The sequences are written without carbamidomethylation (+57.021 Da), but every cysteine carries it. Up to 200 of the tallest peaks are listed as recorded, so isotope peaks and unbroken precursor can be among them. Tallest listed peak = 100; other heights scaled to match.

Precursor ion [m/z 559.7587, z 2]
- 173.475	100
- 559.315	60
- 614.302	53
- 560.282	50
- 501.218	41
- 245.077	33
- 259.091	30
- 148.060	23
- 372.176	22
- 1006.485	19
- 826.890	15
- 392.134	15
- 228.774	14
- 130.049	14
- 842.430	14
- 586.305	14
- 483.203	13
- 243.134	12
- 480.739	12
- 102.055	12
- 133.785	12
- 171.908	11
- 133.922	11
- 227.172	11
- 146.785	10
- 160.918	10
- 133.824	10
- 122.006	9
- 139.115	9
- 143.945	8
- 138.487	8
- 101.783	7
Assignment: LEEEIIDEE (almost certain)
Formula: C47H75N9O22
Error: +0.2 ppm
Bonds covered: 6 of 8
Species: Schizosaccharomyces japonicus
Order not fixed by the main ion series: L1-E2, D7-E8
Fragment assignments:
- 102.055: imm. E
- 130.049: y1-H2O
- 148.060: y1
- 243.134: b2
- 245.077: internal-DE
- 259.091: y2-H2O
- 372.176: b3
- 392.134: y3
- 483.203: b4-H2O
- 501.218: b4
- 586.305: a5
- 614.302: b5

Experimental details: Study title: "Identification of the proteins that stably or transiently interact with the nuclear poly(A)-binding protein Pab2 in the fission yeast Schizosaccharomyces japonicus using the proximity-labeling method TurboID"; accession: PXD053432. The material is from Schizosaccharomyces japonicus. The sample: material: vegetative cells; genotype: parental strain (untagged); treatment: no bait (parental control); extract: streptavidin enrichment of biotinylated proteins. Cleavage enzyme: trypsin. Acquired on Orbitrap Fusion with HCD.